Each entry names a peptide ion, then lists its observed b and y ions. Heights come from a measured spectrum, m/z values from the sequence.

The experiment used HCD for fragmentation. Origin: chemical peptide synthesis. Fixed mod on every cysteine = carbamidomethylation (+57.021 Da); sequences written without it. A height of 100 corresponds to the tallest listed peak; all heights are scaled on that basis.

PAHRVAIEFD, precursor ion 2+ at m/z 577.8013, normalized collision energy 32
1057.542, 13% y9 / 1021.558, 4% b9 / 986.505, 18% y8 / 874.489, 91% b8 / 849.446, 10% y7 / 745.447, 36% b7 / 632.363, 32% b6 / 561.326, 8% b5 / 529.275, 2% y9 2+ / 511.283, 21% b9 2+
493.756, 10% y8 2+ / 462.257, 11% b4 / 437.748, 100% b8 2+ / 410.156, 3% y3 / 373.227, 31% b7 2+ / 316.685, 47% b6 2+ / 306.156, 4% b3 / 281.166, 4% b5 2+ / 281.113, 55% y2 / 169.097, 11% b2
134.045, 23% y1

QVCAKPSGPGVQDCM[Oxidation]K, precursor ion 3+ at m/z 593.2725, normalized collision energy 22
1007.428, 1% y9 / 950.407, 2% y8 / 853.354, 12% y7 / 828.403, 2% b8 / 825.376, 6% y15 2+ / 816.352, 1% b15 2+ / 796.333, 4% y6 / 775.842, 100% y14 2+ / 771.382, 1% b7 / 697.264, 46% y5
695.826, 35% y13 2+ / 662.819, 2% b13 2+ / 660.308, 17% y12 2+ / 605.306, 1% b12 2+ / 596.260, 20% y11 2+ / 569.206, 23% y4 / 547.734, 1% y10 2+ / 541.277, 3% b11 2+ / 504.218, 11% y9 2+ / 491.742, 3% b10 2+
475.707, 33% y8 2+ / 459.202, 2% b4 / 454.179, 8% y3 / 414.705, 1% b8 2+ / 398.670, 8% y6 2+ / 388.165, 2% b3 / 349.136, 11% y5 2+ / 294.152, 1% b5 2+ / 294.148, 1% y2 / 228.134, 20% b2
147.113, 2% y1

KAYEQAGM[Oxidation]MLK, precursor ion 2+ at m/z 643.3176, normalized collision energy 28
1157.533, 98% y10 / 1139.522, 36% b10 / 1086.496, 100% y9 / 1026.438, 43% b9 / 923.432, 52% y8 / 895.398, 35% b8 / 794.390, 48% y7 / 748.362, 15% b7 / 691.341, 14% b6 / 666.331, 41% y6
620.304, 8% b5 / 595.294, 33% y5 / 543.752, 5% y9 2+ / 538.273, 5% y4 / 513.723, 8% b9 2+ / 492.245, 18% b4 / 448.203, 28% b8 2+ / 391.237, 13% y3 / 374.685, 5% b7 2+ / 363.203, 18% b3
346.174, 4% b6 2+ / 260.197, 26% y2 / 200.139, 30% b2 / 147.113, 57% y1

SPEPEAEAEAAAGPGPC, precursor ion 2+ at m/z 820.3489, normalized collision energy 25
1364.596, 12% b15 / 1326.563, 2% y14 / 1307.575, 2% b14 / 1210.522, 24% b13 / 1153.501, 32% b12 / 1082.464, 22% b11 / 1011.427, 13% b10 / 940.389, 10% b9 / 900.388, 4% y10 / 829.351, 4% y9
811.347, 40% b8 / 740.310, 9% b7 / 700.308, 9% y8 / 629.271, 13% y7 / 611.267, 6% b6 / 558.234, 27% y6 / 540.230, 5% b5 / 487.197, 85% y5 / 430.175, 100% y4 / 333.123, 14% y3
314.135, 5% b3 / 276.101, 75% y2 / 185.092, 2% b2 / 179.048, 8% y1